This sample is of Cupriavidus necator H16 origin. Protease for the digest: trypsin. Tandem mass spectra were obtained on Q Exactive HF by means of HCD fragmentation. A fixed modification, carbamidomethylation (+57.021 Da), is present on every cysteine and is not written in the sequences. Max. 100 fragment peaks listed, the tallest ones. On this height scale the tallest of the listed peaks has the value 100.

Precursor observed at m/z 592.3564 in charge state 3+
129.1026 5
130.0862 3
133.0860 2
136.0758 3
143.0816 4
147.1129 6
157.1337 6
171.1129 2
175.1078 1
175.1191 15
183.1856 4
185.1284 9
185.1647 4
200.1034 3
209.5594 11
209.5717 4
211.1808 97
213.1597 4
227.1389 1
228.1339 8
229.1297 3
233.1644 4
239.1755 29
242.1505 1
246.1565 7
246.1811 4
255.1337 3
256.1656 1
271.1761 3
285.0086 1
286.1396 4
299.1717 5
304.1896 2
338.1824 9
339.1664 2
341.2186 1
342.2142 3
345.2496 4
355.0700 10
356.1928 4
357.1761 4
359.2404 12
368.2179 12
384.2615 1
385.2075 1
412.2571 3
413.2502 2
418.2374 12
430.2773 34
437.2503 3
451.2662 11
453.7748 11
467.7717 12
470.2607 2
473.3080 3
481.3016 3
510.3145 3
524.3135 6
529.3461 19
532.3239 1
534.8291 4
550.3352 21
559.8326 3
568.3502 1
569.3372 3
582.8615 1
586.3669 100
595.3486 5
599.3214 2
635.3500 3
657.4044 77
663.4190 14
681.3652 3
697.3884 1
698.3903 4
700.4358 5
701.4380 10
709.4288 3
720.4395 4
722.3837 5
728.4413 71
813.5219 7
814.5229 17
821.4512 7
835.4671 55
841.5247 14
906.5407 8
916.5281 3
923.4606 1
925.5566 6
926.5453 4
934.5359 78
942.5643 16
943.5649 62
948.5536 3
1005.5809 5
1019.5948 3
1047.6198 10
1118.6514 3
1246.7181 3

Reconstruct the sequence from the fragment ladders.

Charge 3+ and m/z 592.3564 put the neutral mass of the precursor at 1774.047 Da.

y ladder (C-terminus first), start = water + proton (19.018):
y1 175.1191: +156.1013 = R
y2 246.1565: +71.0374 = A
y3 359.2404: +113.0839 = L/I
y4 430.2773: +71.0369 = A
y5 529.3461: +99.0688 = V
y6 586.3669: +57.0208 = G
y7 657.4044: +71.0375 = A
y8 728.4413: +71.0369 = A
y9 841.5247: +113.0834 = L/I
Delta mass, final y ion to intact peptide (MH+): 933.53 = a gap of unknown composition

b ladder, starting at 1.007 for a proton, read from the N-terminus:
b(n) 338.1824: +337.1751 = a gap of unknown composition
b(n) 451.2662: +113.0838 = L/I
b(n) 550.3352: +99.0690 = V
b(n) 663.4190: +113.0838 = L/I
b(n) 720.4395: +57.0205 = G
b(n) 835.4671: +115.0276 = D
b(n) 934.5359: +99.0688 = V
b(n) 1047.6198: +113.0839 = L/I
b(n) 1118.6514: +71.0316 = A
b(n) 1246.7181: +128.0667 = a gap, perhaps Q, or A + G

That gives [337.1751 Da]LVLGDVLAAGVALAR; these steps do not settle the rest. Mass does not tell L from I, so L stands for either.

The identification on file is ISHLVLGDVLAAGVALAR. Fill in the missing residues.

337.1751 Da is ISH, whose residues add up to 337.175.
The peptide's calculated mass is 1774.047 Da.

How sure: 99%
Peak identities:
143.08 → int(AA)
157.13 → int(LA-CO)
171.11 → int(LG)
175.12 → y1+
185.13 → int(LA)
185.16 → int(LV-CO)
200.10 → int(AAG)
213.16 → int(LV)
228.13 → int(AGV)
229.13 → y2-NH3+
246.16 → y2+
256.17 → int(LAA)
286.14 → int(LGD)
299.17 → int(AAGV)
338.18 → b3+
341.22 → int(GVAL)
342.21 → y3-NH3+
359.24 → y3+
385.21 → int(VLGD)
413.25 → y4-NH3+
418.24 → b8++
430.28 → y4+
437.25 → int(SHLV)
451.27 → b4+
467.77 → b9++
524.31 → b10++
529.35 → y5+
532.32 → b5-H2O+
550.34 → b5+
559.83 → b11++
569.34 → y6-NH3+
586.37 → y6+
595.35 → b12++
657.40 → y7+
663.42 → b6+
720.44 → b7+
728.44 → y8+
835.47 → b8+
841.52 → y9+
906.54 → a9+
916.53 → b9-H2O+
934.54 → b9+
1047.62 → b10+
1118.65 → b11+
1246.72 → b13+